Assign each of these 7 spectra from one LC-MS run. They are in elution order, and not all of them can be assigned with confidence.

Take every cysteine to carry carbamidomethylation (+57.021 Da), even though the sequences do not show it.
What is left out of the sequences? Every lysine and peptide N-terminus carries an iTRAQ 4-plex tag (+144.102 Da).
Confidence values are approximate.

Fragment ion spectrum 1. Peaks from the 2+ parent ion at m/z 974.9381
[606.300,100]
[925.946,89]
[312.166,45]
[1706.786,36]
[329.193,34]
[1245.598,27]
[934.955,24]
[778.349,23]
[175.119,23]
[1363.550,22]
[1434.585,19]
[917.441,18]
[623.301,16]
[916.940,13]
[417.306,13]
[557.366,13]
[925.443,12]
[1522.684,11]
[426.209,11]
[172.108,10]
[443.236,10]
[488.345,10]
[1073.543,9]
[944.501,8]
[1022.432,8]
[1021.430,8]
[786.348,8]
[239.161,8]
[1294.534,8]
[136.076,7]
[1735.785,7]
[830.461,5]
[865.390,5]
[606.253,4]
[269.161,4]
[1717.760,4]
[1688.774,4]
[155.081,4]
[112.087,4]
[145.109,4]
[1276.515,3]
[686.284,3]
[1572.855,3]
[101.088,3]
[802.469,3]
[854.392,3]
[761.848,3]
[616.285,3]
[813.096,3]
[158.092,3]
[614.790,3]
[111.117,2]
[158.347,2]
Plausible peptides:
#1 KAS(+79.97)GSENEGDYNPGR - 0.95
Explained peaks:
[606.300,100] y5+
[925.946,89] prec-H3PO4++
[312.166,45] y3-NH3+
[1706.786,36] ?
[329.193,34] y3+
[1245.598,27] b10-H3PO4+
[934.955,24] ?
[778.349,23] y7+
[175.119,23] y1+
[1363.550,22] y13-H3PO4+
[1434.585,19] y14-H3PO4+
[917.441,18] ?
[623.301,16] b10-H3PO4++
[916.940,13] ?
[417.306,13] b1+
[557.366,13] b3-H3PO4+
[925.443,12] ?
[1522.684,11] ?
[426.209,11] y4-NH3+
[172.108,10] ?
[443.236,10] y4+
[488.345,10] b2+
[1073.543,9] b8-H3PO4+
[944.501,8] b7-H3PO4+
[1022.432,8] y9+ iso1
[1021.430,8] y9+
[786.348,8] ?
[239.161,8] ?
[1294.534,8] y12+
[136.076,7] immonium Y
[1735.785,7] ?
[830.461,5] b6-H3PO4+
[865.390,5] ?
[606.253,4] ?
[269.161,4] ?
[1717.760,4] ?
[1688.774,4] ?
[155.081,4] int(PG)
[112.087,4] immonium R-NH3
[145.109,4] cleaved tag
[1276.515,3] y12-H2O+
[686.284,3] ?
[1572.855,3] ?
[101.088,3] ?
[802.469,3] ?
[854.392,3] ?
[761.848,3] b12-H3PO4++
[616.285,3] ?
[813.096,3] ?
[158.092,3] y1-NH3+
[614.790,3] ?
[111.117,2] ?
[158.347,2] ?

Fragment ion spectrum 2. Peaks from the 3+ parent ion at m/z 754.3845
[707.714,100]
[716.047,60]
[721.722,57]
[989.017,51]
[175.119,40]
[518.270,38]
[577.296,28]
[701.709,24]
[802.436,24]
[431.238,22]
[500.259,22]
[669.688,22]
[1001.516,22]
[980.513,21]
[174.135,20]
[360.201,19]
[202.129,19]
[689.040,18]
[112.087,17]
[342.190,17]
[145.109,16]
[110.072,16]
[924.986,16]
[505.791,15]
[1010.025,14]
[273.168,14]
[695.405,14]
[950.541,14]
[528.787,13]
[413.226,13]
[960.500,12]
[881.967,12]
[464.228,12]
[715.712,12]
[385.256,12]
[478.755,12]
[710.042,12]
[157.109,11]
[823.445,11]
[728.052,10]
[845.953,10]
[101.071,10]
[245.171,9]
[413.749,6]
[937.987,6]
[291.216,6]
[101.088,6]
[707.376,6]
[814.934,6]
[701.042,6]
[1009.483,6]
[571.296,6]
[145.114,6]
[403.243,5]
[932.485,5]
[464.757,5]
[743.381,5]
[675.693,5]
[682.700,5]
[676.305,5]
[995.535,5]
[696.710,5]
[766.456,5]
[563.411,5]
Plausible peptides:
#1 GASASPQGRQS(+79.97)PSPSTRPIR - 0.95
Explained peaks:
[707.714,100] ?
[716.047,60] ?
[721.722,57] prec-H3PO4+++
[989.017,51] ?
[175.119,40] y1+
[518.270,38] b5+
[577.296,28] b11-H3PO4++
[701.709,24] ?
[802.436,24] ?
[431.238,22] b4+
[500.259,22] b5-H2O+
[669.688,22] ?
[1001.516,22] ?
[980.513,21] ?
[174.135,20] a1+
[360.201,19] b3+
[202.129,19] b1+
[689.040,18] ?
[112.087,17] immonium R-NH3
[342.190,17] b3-H2O+
[145.109,16] cleaved tag
[110.072,16] ?
[924.986,16] ?
[505.791,15] y9++
[1010.025,14] ?
[273.168,14] b2+
[695.405,14] ?
[950.541,14] ?
[528.787,13] ?
[413.226,13] b4-H2O+
[960.500,12] ?
[881.967,12] ?
[464.228,12] ?
[715.712,12] ?
[385.256,12] y3+
[478.755,12] b9++
[710.042,12] ?
[157.109,11] y1-H2O+
[823.445,11] y15-H3PO4++
[728.052,10] ?
[845.953,10] ?
[101.071,10] immonium Q
[245.171,9] a2+
[413.749,6] y7++
[937.987,6] ?
[291.216,6] ?
[101.088,6] ?
[707.376,6] ?
[814.934,6] ?
[701.042,6] ?
[1009.483,6] ?
[571.296,6] ?
[145.114,6] ?
[403.243,5] a4+
[932.485,5] ?
[464.757,5] ?
[743.381,5] b7+
[675.693,5] ?
[682.700,5] ?
[676.305,5] ?
[995.535,5] ?
[696.710,5] ?
[766.456,5] ?
[563.411,5] ?

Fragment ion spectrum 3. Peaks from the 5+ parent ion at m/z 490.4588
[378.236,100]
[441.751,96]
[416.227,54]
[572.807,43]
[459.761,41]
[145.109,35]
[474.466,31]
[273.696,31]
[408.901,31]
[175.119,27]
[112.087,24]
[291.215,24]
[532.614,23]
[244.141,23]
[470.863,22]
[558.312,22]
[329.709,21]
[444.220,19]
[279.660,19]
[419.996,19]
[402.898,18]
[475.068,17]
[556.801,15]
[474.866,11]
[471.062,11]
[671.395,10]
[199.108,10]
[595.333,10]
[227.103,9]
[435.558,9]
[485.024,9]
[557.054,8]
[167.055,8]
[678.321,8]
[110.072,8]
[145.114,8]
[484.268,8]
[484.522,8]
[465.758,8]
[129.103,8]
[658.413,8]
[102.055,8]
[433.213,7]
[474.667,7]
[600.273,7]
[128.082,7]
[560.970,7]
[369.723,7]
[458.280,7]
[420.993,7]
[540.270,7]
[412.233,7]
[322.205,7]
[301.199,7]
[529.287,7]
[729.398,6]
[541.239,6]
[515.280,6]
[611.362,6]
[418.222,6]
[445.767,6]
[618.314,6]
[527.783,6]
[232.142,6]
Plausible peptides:
#1 VGDTEKPEPERS(+79.97)PPNRK - 0.90
Explained peaks:
[378.236,100] y5++
[441.751,96] ?
[416.227,54] b3+
[572.807,43] b8++
[459.761,41] b6++
[145.109,35] cleaved tag
[474.466,31] ?
[273.696,31] ?
[408.901,31] ?
[175.119,27] ?
[112.087,24] immonium R-NH3
[291.215,24] y1+
[532.614,23] ?
[244.141,23] ?
[470.863,22] prec-H3PO4^5
[558.312,22] ?
[329.709,21] y4++
[444.220,19] ?
[279.660,19] ?
[419.996,19] ?
[402.898,18] ?
[475.068,17] ?
[556.801,15] ?
[474.866,11] ?
[471.062,11] prec-H3PO4^5 iso1
[671.395,10] ?
[199.108,10] ?
[595.333,10] ?
[227.103,9] ?
[435.558,9] y9+++
[485.024,9] ?
[557.054,8] ?
[167.055,8] ?
[678.321,8] ?
[110.072,8] ?
[145.114,8] ?
[484.268,8] ?
[484.522,8] ?
[465.758,8] ?
[129.103,8] ?
[658.413,8] y4+
[102.055,8] immonium E
[433.213,7] ?
[474.667,7] ?
[600.273,7] ?
[128.082,7] ?
[560.970,7] ?
[369.723,7] y5-NH3++
[458.280,7] ?
[420.993,7] ?
[540.270,7] ?
[412.233,7] ?
[322.205,7] ?
[301.199,7] b2+
[529.287,7] ?
[729.398,6] ?
[541.239,6] ?
[515.280,6] ?
[611.362,6] ?
[418.222,6] ?
[445.767,6] ?
[618.314,6] ?
[527.783,6] ?
[232.142,6] ?

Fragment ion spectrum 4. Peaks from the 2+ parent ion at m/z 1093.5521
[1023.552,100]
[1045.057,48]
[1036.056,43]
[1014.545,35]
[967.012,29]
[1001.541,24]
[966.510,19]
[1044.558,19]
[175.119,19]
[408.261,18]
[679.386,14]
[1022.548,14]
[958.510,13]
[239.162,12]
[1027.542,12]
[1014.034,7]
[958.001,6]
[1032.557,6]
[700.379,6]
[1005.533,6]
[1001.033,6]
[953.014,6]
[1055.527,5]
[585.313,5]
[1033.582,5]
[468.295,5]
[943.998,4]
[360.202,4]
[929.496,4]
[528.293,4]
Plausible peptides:
#1 GGTPAGSTRGS(+79.97)PTRPNPPVR - 0.80
#2 GGTPAGSTRGSPT(+79.97)RPNPPVR - 0.05
#3 another sequence or form - 0.15
Explained peaks (top candidate):
[1023.552,100] ?
[1045.057,48] ?
[1036.056,43] ?
[1014.545,35] ?
[967.012,29] ?
[1001.541,24] ?
[966.510,19] ?
[1044.558,19] prec-H3PO4++
[175.119,19] y1+
[408.261,18] ?
[679.386,14] y6+
[1022.548,14] ?
[958.510,13] ?
[239.162,12] ?
[1027.542,12] ?
[1014.034,7] ?
[958.001,6] ?
[1032.557,6] ?
[700.379,6] ?
[1005.533,6] ?
[1001.033,6] ?
[953.014,6] ?
[1055.527,5] b11-H3PO4+
[585.313,5] b6+
[1033.582,5] y9+
[468.295,5] y4+
[943.998,4] y19-H3PO4++
[360.202,4] b3+
[929.496,4] b9+
[528.293,4] b5+

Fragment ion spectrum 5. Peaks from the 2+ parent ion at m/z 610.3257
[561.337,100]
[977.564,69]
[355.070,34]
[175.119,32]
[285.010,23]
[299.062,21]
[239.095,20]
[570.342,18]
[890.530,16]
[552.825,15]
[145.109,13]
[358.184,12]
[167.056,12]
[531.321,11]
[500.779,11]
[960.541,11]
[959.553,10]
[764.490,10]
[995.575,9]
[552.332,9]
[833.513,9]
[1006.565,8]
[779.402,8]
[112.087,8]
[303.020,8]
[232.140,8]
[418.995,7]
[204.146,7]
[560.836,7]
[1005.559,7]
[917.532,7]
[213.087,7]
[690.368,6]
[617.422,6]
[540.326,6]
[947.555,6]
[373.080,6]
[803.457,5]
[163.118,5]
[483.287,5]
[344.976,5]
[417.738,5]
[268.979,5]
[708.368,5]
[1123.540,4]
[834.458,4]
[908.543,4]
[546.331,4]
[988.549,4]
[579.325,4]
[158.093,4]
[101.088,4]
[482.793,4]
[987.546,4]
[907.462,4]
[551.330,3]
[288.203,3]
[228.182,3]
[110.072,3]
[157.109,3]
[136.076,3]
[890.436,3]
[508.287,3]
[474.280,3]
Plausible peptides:
#1 SGS(+79.97)FGKLR - 0.95
Explained peaks:
[561.337,100] prec-H3PO4++
[977.564,69] ?
[355.070,34] ?
[175.119,32] y1+
[285.010,23] ?
[299.062,21] ?
[239.095,20] ?
[570.342,18] ?
[890.530,16] y7-H3PO4+
[552.825,15] ?
[145.109,13] cleaved tag
[358.184,12] b3-H3PO4+
[167.056,12] ?
[531.321,11] ?
[500.779,11] ?
[960.541,11] ?
[959.553,10] ?
[764.490,10] y5+
[995.575,9] ?
[552.332,9] ?
[833.513,9] y6-H3PO4+
[1006.565,8] ?
[779.402,8] ?
[112.087,8] immonium R-NH3
[303.020,8] ?
[232.140,8] b1+
[418.995,7] ?
[204.146,7] a1+
[560.836,7] ?
[1005.559,7] ?
[917.532,7] ?
[213.087,7] ?
[690.368,6] ?
[617.422,6] y4+
[540.326,6] ?
[947.555,6] b7-H3PO4+
[373.080,6] ?
[803.457,5] ?
[163.118,5] ?
[483.287,5] ?
[344.976,5] ?
[417.738,5] b6-H3PO4++
[268.979,5] ?
[708.368,5] ?
[1123.540,4] ?
[834.458,4] ?
[908.543,4] ?
[546.331,4] ?
[988.549,4] ?
[579.325,4] ?
[158.093,4] y1-NH3+
[101.088,4] ?
[482.793,4] ?
[987.546,4] ?
[907.462,4] ?
[551.330,3] ?
[288.203,3] y2+
[228.182,3] ?
[110.072,3] ?
[157.109,3] y1-H2O+
[136.076,3] ?
[890.436,3] ?
[508.287,3] ?
[474.280,3] b7-H3PO4++

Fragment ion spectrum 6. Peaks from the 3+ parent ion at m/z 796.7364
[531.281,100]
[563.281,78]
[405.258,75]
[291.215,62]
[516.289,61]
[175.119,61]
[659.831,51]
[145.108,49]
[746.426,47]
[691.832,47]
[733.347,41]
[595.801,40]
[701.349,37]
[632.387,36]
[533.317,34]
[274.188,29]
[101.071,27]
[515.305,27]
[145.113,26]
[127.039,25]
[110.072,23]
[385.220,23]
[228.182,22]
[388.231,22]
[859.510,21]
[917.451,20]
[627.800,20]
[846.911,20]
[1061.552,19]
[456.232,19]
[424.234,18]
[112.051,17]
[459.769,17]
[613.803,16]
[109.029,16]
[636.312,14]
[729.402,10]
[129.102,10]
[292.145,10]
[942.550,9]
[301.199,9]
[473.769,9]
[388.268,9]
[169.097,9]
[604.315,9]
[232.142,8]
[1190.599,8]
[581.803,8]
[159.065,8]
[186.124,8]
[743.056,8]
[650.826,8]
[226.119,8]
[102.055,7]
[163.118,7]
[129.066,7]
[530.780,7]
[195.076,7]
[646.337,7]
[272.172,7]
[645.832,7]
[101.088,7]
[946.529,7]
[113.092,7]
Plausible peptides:
#1 M(+15.99)SMKEVDEQM(+15.99)LNVQNK - 0.90
#2 MSM(+15.99)KEVDEQM(+15.99)LNVQNK - 0.05
Explained peaks (top candidate):
[531.281,100] ?
[563.281,78] b7++
[405.258,75] y2+
[291.215,62] y1+
[516.289,61] y3-NH3+
[175.119,61] ?
[659.831,51] ?
[145.108,49] cleaved tag
[746.426,47] y5+
[691.832,47] b9++
[733.347,41] ?
[595.801,40] ?
[701.349,37] ?
[632.387,36] y4+
[533.317,34] y3+
[274.188,29] y1-NH3+
[101.071,27] immonium Q
[515.305,27] y3-H2O+
[145.113,26] ?
[127.039,25] ?
[110.072,23] ?
[385.220,23] ?
[228.182,22] ?
[388.231,22] y2-NH3+
[859.510,21] y6+
[917.451,20] ?
[627.800,20] b8++
[846.911,20] ?
[1061.552,19] b7-CH4SO+
[456.232,19] b5++
[424.234,18] ?
[112.051,17] ?
[459.769,17] ?
[613.803,16] ?
[109.029,16] ?
[636.312,14] ?
[729.402,10] y5-NH3+
[129.102,10] ?
[292.145,10] b1+
[942.550,9] y7-CH4SO+
[301.199,9] ?
[473.769,9] ?
[388.268,9] ?
[169.097,9] ?
[604.315,9] ?
[232.142,8] ?
[1190.599,8] b8-CH4SO+
[581.803,8] ?
[159.065,8] ?
[186.124,8] ?
[743.056,8] ?
[650.826,8] ?
[226.119,8] ?
[102.055,7] immonium E
[163.118,7] ?
[129.066,7] ?
[530.780,7] ?
[195.076,7] ?
[646.337,7] ?
[272.172,7] ?
[645.832,7] ?
[101.088,7] ?
[946.529,7] b6-CH4SO+
[113.092,7] ?

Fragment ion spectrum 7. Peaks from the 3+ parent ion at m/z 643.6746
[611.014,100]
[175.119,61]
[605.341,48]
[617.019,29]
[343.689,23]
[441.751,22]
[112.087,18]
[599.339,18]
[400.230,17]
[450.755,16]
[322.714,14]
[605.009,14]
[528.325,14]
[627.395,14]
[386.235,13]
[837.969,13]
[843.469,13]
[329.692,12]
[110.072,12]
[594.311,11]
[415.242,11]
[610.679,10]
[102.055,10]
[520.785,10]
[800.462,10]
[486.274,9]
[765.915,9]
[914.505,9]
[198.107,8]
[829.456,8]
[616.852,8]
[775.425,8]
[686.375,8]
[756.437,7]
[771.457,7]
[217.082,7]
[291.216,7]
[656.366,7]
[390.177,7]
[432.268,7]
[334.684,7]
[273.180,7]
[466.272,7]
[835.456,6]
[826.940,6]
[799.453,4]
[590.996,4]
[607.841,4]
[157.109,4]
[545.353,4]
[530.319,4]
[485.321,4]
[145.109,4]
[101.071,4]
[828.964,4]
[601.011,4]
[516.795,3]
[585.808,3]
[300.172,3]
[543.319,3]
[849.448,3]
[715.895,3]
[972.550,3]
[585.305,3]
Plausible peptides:
#1 RTQS(+79.97)SLTASEVLTRR - 0.90
#2 RTQSS(+79.97)LTASEVLTRR - 0.05
Explained peaks (top candidate):
[611.014,100] prec-H3PO4+++
[175.119,61] y1+
[605.341,48] ?
[617.019,29] ?
[343.689,23] b5-H3PO4++
[441.751,22] ?
[112.087,18] immonium R-NH3
[599.339,18] b4-H3PO4+
[400.230,17] b6-H3PO4++
[450.755,16] b7-H3PO4++
[322.714,14] y5++
[605.009,14] ?
[528.325,14] y4-NH3+
[627.395,14] y5-NH3+
[386.235,13] ?
[837.969,13] ?
[843.469,13] y7-NH3+
[329.692,12] ?
[110.072,12] ?
[594.311,11] b10-H3PO4++
[415.242,11] y3-NH3+
[610.679,10] ?
[102.055,10] immonium E
[520.785,10] ?
[800.462,10] ?
[486.274,9] b8-H3PO4++
[765.915,9] y14-H3PO4++
[914.505,9] y8-NH3+
[198.107,8] ?
[829.456,8] ?
[616.852,8] y11++
[775.425,8] ?
[686.375,8] b5-H3PO4+
[756.437,7] y6-NH3+
[771.457,7] ?
[217.082,7] int(SE)
[291.216,7] ?
[656.366,7] ?
[390.177,7] ?
[432.268,7] y3+
[334.684,7] ?
[273.180,7] y4++
[466.272,7] y8++
[835.456,6] ?
[826.940,6] ?
[799.453,4] b6-H3PO4+
[590.996,4] ?
[607.841,4] y11-H2O++
[157.109,4] y1-H2O+
[545.353,4] y4+
[530.319,4] b3+
[485.321,4] ?
[145.109,4] cleaved tag
[101.071,4] immonium Q
[828.964,4] b14-H3PO4++
[601.011,4] ?
[516.795,3] y9++
[585.808,3] ?
[300.172,3] b4-H3PO4++
[543.319,3] ?
[849.448,3] ?
[715.895,3] ?
[972.550,3] ?
[585.305,3] ?

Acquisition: The sample under study is from Mus musculus. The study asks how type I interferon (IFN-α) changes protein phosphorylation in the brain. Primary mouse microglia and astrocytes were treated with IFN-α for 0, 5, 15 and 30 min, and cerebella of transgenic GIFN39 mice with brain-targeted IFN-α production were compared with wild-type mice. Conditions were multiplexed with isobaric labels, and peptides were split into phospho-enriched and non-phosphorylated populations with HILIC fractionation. Conditions of this sample: material: primary astrocytes; extract: singly phosphorylated peptides; fraction: 2. Protease used: trypsin. Mass spectrometer: Q Exactive.